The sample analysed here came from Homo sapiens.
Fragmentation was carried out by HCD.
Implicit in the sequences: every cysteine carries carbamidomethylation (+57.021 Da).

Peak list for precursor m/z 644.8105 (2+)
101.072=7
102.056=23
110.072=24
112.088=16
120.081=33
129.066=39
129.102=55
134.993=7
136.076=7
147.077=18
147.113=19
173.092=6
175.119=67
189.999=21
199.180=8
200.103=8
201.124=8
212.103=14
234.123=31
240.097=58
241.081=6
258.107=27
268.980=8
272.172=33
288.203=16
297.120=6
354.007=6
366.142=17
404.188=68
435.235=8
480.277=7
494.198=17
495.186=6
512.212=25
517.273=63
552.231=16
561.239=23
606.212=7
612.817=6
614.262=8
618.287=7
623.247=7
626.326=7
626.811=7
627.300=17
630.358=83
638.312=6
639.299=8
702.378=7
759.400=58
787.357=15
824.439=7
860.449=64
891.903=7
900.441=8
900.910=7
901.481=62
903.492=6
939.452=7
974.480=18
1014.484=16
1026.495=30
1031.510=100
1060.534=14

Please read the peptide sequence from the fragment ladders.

At charge 2+, a precursor m/z of 644.8105 gives a neutral mass of 1287.606 Da.

Starting from water plus a proton (19.018), the y series reads from the C-terminus:
y1 175.119: +156.101 = R
y3 404.188: +229.069 = possibly D + N
y4 517.273: +113.085 = L/I
y5 630.358: +113.085 = L/I
y6 759.400: +129.042 = E
y7 860.449: +101.049 = T
y8 974.480: +114.031 = N
y9 1031.510: +57.030 = G
From the last y ion up to MH+: 257.10 = possibly A + W, or E + Q

That gives [257.10]GNTELL[229.069]R; these steps do not settle the rest. Any L could be I.

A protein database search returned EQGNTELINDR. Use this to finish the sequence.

- EQ: calculated 257.101, observed 257.10
- ND: calculated 229.070, observed 229.069
Total: 1287.606 Da calculated, 1287.606 Da from the precursor.

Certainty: 0.99
Fragment ions: 101.072 [Imm-Q] | 102.056 [a1] | 112.088 [Imm-R-NH3] | 175.119 [y1] | 240.097 [b2-H2O] | 241.081 [b2-NH3] | 258.107 [b2] | 297.120 [b3-H2O] | 404.188 [y3] | 512.212 [b5-H2O] | 517.273 [y4] | 630.358 [y5] | 759.400 [y6] | 860.449 [y7] | 974.480 [y8] | 1014.484 [y9-NH3] | 1031.510 [y9]